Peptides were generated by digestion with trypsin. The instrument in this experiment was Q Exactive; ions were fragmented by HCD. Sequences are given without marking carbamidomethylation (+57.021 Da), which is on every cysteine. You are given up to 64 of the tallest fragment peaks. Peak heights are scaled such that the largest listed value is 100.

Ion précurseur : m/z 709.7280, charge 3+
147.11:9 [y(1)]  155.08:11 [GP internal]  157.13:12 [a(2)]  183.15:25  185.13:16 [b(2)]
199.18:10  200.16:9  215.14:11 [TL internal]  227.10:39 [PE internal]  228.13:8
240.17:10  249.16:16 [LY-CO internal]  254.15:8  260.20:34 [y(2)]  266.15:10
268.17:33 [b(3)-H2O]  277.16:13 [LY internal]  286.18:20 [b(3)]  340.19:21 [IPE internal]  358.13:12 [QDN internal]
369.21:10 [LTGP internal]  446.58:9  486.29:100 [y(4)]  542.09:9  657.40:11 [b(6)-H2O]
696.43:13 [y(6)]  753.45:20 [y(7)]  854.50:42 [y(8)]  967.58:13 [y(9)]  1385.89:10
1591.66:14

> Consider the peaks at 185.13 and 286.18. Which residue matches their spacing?
The spacing comes out at 101.05. That corresponds to threonine (T), residue mass 101.05.

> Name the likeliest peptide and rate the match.
- LATLYLQDNQLTGPIPEIK (secure, 99%)

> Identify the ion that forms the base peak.
m/z 486.29 is assigned as y(4), that is, the last 4 residues (PEIK), charge 1+.

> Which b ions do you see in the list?
b2 and b3.

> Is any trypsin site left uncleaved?
No, none.